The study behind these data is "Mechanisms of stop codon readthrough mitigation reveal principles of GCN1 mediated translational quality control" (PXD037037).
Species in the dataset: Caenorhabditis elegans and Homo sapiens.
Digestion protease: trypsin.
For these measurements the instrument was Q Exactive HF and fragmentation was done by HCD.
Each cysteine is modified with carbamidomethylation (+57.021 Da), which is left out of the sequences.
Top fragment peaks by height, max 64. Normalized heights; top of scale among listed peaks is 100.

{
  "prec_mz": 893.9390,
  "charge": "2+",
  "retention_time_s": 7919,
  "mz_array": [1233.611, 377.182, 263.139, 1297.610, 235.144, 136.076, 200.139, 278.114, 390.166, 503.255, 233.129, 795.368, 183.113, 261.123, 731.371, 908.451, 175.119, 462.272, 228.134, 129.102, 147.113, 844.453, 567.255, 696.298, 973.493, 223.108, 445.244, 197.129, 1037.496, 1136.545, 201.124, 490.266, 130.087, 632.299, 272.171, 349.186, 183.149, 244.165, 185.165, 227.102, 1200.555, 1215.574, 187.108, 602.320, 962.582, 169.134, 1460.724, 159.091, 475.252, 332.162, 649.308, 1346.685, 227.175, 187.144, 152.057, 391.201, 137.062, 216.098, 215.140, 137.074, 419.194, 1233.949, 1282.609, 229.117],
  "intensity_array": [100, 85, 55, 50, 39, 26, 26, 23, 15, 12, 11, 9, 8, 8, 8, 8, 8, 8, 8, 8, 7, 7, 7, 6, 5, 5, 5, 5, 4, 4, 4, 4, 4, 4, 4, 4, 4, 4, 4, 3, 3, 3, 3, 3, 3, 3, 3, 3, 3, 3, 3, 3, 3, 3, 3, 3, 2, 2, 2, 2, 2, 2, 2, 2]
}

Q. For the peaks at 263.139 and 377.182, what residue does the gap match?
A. A difference of 114.043 is observed; it matches asparagine (N), residue mass 114.043.

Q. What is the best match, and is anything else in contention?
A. VYNIPYEIVESSM[Oxidation]AR (prob. 0.99)

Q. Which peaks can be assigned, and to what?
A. 136.076 imm(Y); 175.119 y1; 200.139 int(NI-CO); 201.124 int(VE-CO); 228.134 int(NI); 229.117 int(VE); 233.129 int(PY-CO); 235.144 a2; 261.123 int(PY); 263.139 b2; 278.114 int(YN); 349.186 a3; 377.182 b3; 390.166 int(PYE); 391.201 int(YNI); 462.272 a4; 490.266 b4; 503.255 y5-CH4SO; 567.255 y5; 602.320 int(PYEIV); 632.299 y6-CH4SO; 649.308 y11^2; 696.298 y6; 731.371 y7-CH4SO; 795.368 y7; 844.453 y8-CH4SO; 908.451 y8; 973.493 y9-CH4SO; 1037.496 y9; 1200.555 y10; 1233.611 y11-CH4SO; 1297.610 y11

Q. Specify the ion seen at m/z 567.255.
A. Peak m/z 567.255 -> y5: the last 5 residues (SSMAR), charge 1+.

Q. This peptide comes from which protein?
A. CaDmium Responsive (cdr-6, G5EET3, Caenorhabditis elegans), residues 73 to 87.